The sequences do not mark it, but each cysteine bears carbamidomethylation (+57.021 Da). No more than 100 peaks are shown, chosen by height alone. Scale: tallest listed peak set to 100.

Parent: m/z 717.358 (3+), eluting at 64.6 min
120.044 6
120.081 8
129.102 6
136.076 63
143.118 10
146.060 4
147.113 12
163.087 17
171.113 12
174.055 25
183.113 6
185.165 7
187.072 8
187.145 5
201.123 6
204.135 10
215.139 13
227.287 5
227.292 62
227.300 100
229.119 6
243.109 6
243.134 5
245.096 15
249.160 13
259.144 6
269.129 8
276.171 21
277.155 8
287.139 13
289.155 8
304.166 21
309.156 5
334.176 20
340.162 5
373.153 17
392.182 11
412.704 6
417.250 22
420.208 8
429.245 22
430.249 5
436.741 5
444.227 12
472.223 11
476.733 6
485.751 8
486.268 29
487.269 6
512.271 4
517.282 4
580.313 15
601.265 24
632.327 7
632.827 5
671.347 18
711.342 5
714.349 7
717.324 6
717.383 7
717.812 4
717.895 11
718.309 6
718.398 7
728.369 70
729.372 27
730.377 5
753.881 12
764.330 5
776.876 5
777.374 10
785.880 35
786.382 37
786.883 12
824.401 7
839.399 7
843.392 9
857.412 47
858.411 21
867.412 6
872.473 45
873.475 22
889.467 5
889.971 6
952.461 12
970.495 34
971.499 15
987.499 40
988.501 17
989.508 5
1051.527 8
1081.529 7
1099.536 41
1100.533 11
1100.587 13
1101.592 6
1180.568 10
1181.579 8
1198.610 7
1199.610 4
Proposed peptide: W(kyn)LLYPM(ox)QVELEGGQGPGQK, moderate / W(kyn)LLYP(ox)MQVELEGGQGPGQK, very weak
The site of the modification is ambiguous.
Source protein: Integrin alpha-7 (ITGA7, Q13683)
Position in protein: 918-936
Protein's organism: Homo sapiens
Fragment matches, assuming the first:
* 129.10 = y(1)-18
* 136.08 = imm(Y)
* 147.11 = y(1)
* 163.09 = a(1)
* 187.07 = int. EG
* 201.12 = int. VE-28
* 215.14 = int. EL-28
* 229.12 = int. VE
* 243.11 = int. GGQ
* 243.13 = int. EL
* 245.10 = int. PM(ox)
* 249.16 = int. LY-28
* 276.17 = a(2)
* 277.16 = int. LY
* 304.17 = b(2)
* 340.16 = int. GQGP
* 373.15 = int. PM(ox)Q
* 417.25 = b(3)
* 420.21 = y(9)-18^2
* 429.25 = y(4)
* 430.25 = y(4) 13C
* 472.22 = int. PM(ox)QV
* 485.75 = y(10)^2
* 486.27 = y(5)
* 487.27 = y(5) 13C
* 580.31 = b(4)
* 601.27 = int. PM(ox)QVE
* 671.35 = y(7)
* 714.35 = int. PM(ox)QVEL
* 728.37 = y(8)
* 729.37 = y(8) 13C
* 730.38 = y(8) 13C2
* 753.88 = y(15)-64^2
* 776.88 = y(15)-18^2
* 777.37 = y(15)-17^2
* 785.88 = y(15)^2
* 786.38 = y(15)^2 13C
* 786.88 = y(15)^2 13C2
* 824.40 = b(6)
* 839.40 = y(9)-18
* 857.41 = y(9)
* 858.41 = y(9) 13C
* 867.41 = y(16)^2
* 952.46 = b(7)
* 970.50 = y(10)
* 971.50 = y(10) 13C
* 1051.53 = b(8)
* 1081.53 = y(11)-18
* 1099.54 = y(11)
* 1100.53 = y(11) 13C
* 1180.57 = b(9)
* 1181.58 = b(9) 13C
* 1198.61 = y(12)
* 1199.61 = y(12) 13C

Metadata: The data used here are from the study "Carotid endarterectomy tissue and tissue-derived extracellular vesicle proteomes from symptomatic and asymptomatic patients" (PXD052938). Sampled organism(s): Homo sapiens. The protease used was trypsin. Run on Orbitrap Exploris 480, fragmented with HCD.